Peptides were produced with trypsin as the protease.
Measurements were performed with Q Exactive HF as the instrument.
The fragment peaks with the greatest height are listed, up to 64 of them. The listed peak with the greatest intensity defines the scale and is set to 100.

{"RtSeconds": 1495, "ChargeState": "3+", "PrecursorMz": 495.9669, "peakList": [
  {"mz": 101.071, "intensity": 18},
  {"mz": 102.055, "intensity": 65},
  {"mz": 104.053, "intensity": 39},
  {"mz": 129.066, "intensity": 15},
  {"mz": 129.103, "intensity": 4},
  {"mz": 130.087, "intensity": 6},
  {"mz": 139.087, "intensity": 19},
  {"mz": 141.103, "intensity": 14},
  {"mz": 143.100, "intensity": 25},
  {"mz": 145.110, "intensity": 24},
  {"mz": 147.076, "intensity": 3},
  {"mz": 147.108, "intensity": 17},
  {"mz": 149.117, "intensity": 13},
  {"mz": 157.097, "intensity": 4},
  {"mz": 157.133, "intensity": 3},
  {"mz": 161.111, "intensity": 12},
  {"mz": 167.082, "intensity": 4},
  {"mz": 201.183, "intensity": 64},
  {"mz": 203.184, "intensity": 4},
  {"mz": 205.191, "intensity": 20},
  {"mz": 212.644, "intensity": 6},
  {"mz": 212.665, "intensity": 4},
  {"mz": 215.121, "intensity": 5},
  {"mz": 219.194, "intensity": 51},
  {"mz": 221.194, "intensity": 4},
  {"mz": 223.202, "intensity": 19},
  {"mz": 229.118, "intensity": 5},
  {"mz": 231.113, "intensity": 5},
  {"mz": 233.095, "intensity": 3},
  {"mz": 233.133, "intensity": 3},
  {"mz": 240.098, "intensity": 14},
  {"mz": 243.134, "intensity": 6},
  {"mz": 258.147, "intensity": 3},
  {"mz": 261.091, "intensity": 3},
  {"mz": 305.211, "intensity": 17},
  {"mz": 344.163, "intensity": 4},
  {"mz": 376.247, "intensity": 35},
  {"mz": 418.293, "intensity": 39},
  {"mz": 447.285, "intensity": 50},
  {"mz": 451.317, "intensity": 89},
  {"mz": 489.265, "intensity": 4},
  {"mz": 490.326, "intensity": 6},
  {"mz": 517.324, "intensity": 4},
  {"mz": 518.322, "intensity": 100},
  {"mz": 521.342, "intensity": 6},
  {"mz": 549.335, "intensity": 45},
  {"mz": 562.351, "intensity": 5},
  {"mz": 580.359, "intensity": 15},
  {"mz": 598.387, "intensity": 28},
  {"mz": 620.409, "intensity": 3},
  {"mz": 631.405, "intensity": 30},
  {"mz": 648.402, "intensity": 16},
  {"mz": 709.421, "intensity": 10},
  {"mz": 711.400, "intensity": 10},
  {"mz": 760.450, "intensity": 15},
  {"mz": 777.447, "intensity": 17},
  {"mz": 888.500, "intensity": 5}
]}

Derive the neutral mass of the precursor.
By the relation M = (m/z − 1.00728) × 3, M is 1484.879 Da.

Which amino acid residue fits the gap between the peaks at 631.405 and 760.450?
Observed difference: 129.045. Matching residue: glutamate (E). Residue mass: 129.043.

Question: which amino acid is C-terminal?
Lysine, symbol K.

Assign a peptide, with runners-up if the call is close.
(itraq8)-AAALEQFK(itraq8)
ID confidence: very high, 99%

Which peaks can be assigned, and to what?
101.07 immonium Q, 102.06 immonium E, 305.21 cleaved tag, 376.25 b1, 447.29 b2, 451.32 y1, 490.33 a3, 518.32 b3, 598.39 y2, 631.41 b4, 709.42 y3-NH3, 760.45 b5, 888.50 b6